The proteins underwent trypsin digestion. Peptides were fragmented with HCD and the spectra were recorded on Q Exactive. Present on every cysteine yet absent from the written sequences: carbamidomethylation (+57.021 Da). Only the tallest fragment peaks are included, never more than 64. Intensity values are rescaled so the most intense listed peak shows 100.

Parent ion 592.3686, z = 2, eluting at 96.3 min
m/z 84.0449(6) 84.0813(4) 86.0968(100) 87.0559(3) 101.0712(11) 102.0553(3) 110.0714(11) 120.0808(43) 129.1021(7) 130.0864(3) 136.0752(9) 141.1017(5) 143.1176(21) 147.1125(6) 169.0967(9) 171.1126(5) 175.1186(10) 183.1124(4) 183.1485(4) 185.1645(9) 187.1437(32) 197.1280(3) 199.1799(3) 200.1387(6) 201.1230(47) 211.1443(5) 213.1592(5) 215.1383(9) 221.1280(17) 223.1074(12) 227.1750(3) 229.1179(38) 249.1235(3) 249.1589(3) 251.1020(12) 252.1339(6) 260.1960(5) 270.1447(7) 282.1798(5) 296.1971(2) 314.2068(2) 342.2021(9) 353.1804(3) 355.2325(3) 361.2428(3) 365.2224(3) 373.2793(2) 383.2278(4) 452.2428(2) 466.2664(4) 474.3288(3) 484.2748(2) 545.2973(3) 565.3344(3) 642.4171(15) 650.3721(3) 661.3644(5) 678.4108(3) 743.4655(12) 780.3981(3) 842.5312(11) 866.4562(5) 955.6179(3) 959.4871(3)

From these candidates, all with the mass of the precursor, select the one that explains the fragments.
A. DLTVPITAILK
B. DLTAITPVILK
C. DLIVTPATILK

Option: C; peptide: DLIVTPATILK.

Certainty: near certain, 99%
Fragment ions:
  147.1125 y1
  260.1960 y2
  373.2793 y3
  474.3288 y4
  642.4171 y6
  743.4655 y7
  842.5312 y8
  955.6179 y9
  229.1179 b2
  342.2021 b3
  129.1021 y1-H2O
  130.0864 y1-NH3
  201.1230 a2
  314.2068 a3
  141.1017 int(PA-CO)
  169.0967 int(PA)
  185.1645 int(IV-CO)
  187.1437 int(TI-CO)
  197.1280 int(TI-H2O)
  199.1799 int(LI-CO)
  213.1592 int(IV)
  215.1383 int(TI)
  227.1750 int(LI)
  252.1339 int(TPA-H2O)
  270.1447 int(TPA)
  383.2278 int(PATI)
  84.0813 imm(K-NH3)
  86.0968 imm(L/I)